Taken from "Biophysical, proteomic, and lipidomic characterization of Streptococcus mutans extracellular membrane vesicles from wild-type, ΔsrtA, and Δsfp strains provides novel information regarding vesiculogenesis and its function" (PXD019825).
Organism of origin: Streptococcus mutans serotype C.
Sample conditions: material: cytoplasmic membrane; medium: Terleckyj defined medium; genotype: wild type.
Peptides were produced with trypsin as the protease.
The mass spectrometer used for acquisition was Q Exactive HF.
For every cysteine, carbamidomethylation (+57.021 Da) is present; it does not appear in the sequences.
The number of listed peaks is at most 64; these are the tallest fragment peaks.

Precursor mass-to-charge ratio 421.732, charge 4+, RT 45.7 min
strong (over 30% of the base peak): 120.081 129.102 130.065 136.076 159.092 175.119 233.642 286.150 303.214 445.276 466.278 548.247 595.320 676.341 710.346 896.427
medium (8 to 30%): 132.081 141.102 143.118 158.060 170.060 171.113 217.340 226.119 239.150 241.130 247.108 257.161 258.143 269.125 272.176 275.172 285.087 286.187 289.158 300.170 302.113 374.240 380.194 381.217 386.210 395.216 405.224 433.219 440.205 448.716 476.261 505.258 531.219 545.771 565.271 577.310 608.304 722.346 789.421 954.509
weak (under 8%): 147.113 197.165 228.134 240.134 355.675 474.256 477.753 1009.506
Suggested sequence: LEHIDKFADGIAVQK
Probability: 90%
Mods: none; Matched intensity: 22%; Bonds covered: 7 of 14; Species: Streptococcus mutans; Stretches of unproven order: L1-H3, I4-D5, K6-A8, D9-I11
Identified fragments:
147.113 y1
275.172 y2
374.240 y3
445.276 y4
380.194 b3
608.304 b5
954.509 b8
477.753 b8++
129.102 y1-H2O
257.161 y2-H2O
258.143 y2-NH3
120.081 F immonium